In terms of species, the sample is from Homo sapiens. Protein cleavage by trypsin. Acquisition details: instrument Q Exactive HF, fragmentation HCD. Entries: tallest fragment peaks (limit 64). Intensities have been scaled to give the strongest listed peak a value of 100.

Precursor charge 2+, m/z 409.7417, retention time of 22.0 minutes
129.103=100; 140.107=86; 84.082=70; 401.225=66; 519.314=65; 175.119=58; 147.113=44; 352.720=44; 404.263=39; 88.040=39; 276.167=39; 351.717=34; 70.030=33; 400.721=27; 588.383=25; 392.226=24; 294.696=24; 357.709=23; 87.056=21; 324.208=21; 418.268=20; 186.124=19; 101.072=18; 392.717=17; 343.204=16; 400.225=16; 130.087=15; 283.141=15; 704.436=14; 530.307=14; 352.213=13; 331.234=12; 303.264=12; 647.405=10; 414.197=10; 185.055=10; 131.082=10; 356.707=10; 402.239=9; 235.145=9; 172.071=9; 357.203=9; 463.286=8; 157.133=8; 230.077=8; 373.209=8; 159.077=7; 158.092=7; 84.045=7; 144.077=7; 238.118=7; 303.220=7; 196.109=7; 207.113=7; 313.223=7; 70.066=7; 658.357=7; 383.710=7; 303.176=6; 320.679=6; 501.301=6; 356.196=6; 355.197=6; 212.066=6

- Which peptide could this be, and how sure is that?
  * NGKTSK[+56.0262]K, 90%

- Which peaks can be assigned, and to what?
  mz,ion
129.103,y1-H2O+
84.082,immonium K-NH3
401.225,prec-NH3++
519.314,y4+
147.113,y1+
352.720,y6++
87.056,a1+
324.208,y5++
418.268,y3+
130.087,y1-NH3+
283.141,b3-NH3+
704.436,y6+
331.234,y2+
647.405,y5+
172.071,b2+
373.209,int. TSK[+56.0262]
144.077,a2+
313.223,y2-H2O+
501.301,y4-H2O+
355.197,int. TSK[+56.0262]-H2O

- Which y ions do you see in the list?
  y1, y2, y3, y4, y5 and y6.